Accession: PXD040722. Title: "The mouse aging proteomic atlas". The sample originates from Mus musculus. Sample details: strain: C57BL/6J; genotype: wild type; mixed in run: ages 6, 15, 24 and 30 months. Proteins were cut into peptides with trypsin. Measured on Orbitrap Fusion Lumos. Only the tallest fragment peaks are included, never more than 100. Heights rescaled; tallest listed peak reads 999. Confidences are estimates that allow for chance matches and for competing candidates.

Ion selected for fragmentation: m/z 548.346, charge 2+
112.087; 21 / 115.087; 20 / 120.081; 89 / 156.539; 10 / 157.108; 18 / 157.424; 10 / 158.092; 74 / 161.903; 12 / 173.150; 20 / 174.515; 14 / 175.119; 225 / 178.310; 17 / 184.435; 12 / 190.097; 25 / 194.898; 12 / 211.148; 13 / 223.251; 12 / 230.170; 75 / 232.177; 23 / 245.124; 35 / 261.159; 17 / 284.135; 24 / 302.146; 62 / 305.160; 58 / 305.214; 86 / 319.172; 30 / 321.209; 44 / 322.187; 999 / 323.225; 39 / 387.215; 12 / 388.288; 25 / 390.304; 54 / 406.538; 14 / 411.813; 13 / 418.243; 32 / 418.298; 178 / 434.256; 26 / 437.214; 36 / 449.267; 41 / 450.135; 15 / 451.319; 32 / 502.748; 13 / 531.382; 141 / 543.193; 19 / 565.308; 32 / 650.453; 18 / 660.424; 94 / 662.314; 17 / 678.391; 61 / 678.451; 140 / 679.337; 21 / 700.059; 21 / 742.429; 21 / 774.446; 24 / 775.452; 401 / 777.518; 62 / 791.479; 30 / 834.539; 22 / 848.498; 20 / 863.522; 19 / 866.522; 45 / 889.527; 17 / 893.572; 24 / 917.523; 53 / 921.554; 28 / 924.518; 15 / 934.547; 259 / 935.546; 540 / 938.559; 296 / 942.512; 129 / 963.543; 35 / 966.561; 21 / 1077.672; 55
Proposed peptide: [TMTpro]-LLFVGSR
Posterior probability: 99%
Alternative assignments: none
Modified residues: a TMTpro tag on the N-terminus; Elemental formula: C45[13C]7H87N11[15N]2O12; Monoisotopic mass: 1094.6773 Da; Cleavages seen: 6 of 6; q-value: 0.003; Source protein: Y+L amino acid transporter 1 (Slc7a7, Q9Z1K8); Location: 335-341; Protein's organism: Mus musculus; Measured neutral mass: 1094.677 Da; Stretches of unproven order: none
Explained peaks:
175.119,y1
418.298,b1
531.382,b2
678.451,b3
120.081,imm. F
305.214,whole tag
158.092,y1-17
777.518,b4
302.146,y3-17
678.391,y6
390.304,a1
245.124,y2-17
565.308,y5
418.243,y4
319.172,y3
834.539,b5
112.087,imm. R-17
157.108,y1-18
650.453,a3